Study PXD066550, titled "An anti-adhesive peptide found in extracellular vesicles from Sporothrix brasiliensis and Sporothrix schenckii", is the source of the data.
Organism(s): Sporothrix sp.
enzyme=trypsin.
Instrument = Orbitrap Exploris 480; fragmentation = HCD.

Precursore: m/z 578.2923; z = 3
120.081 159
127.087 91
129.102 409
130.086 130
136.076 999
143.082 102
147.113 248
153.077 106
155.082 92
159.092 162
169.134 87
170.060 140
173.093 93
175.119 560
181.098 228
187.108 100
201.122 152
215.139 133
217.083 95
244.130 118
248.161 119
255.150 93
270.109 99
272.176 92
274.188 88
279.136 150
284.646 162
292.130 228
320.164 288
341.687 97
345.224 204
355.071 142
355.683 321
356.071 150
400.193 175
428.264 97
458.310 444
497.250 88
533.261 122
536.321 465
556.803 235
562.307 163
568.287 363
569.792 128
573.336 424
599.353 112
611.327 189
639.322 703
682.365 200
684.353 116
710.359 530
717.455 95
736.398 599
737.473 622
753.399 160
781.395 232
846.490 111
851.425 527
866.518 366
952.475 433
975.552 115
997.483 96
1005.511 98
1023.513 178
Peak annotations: 175.12 y1 +R, 274.19 y2 +V, 345.22 y3 +A, 458.31 y4 +I, 573.34 y5 +D, 736.40 y6 +Y, 851.43 y7 +D, 952.48 y8 +T, 1023.51 y9 +A, 400.19 b3 +QRD, 497.25 b4 +P, 568.29 b5 +A, 284.65 b5^2+, 639.32 b6 +A, 320.16 b6^2+, 710.36 b7 +A, 355.68 b7^2+, 781.40 b8 +A, 1005.51 y9-H2O, 611.33 a6, 682.37 a7, 753.40 a8, 143.08 internal-AA, 155.08 internal-AT-H2O, 173.09 internal-AT, 217.08 internal-TD, 244.13 internal-AAT, 136.08 Imm-Y
Top candidate: QRDPAAAATDYDIAVR
Estimated confidence: 99%
Modifications: none
Elemental formula: C73H117N23O26
Monoisotopic mass: 1731.8540 Da
Cleavages seen: 13 of 15
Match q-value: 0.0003